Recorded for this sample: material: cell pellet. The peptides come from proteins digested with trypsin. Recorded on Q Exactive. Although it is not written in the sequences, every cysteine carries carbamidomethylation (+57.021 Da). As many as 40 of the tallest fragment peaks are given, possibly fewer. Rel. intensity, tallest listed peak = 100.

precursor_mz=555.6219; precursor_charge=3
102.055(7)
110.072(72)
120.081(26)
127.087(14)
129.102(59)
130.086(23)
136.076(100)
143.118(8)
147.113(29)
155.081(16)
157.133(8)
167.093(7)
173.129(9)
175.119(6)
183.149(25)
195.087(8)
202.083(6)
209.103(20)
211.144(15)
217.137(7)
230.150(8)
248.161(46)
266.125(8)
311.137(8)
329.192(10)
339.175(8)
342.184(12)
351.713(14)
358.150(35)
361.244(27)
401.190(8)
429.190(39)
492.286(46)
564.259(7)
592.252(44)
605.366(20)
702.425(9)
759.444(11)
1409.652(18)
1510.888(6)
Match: YGHAYISNGPIMLTK
Confidence: secure, 99%
Mass error: +2.8 ppm
Share of listed intensity explained: 85%
Cleavages seen: 10 of 14
Precursor neutral mass: 1663.844 Da
Residues the ladder does not order: Y1-H3, I6-N8
Peak identities:
ion	m/z
y1+	147.113
y2+	248.161
y3+	361.244
y4+	492.286
y5+	605.366
y6+	702.425
y6++	351.713
y7+	759.444
b3+	358.150
b4+	429.190
b5+	592.252
y1-H2O+	129.102
y1-NH3+	130.086
y2-H2O+	230.150
a5+	564.259
int(GP-CO)	127.087
int(GP)	155.081
int(GH-CO)	167.093
int(PI-CO)	183.149
int(GH)	195.087
int(SN)	202.083
int(HA)	209.103
int(PI)	211.144
int(GHA)	266.125
int(PIM)	342.184
imm. H	110.072
imm. Y	136.076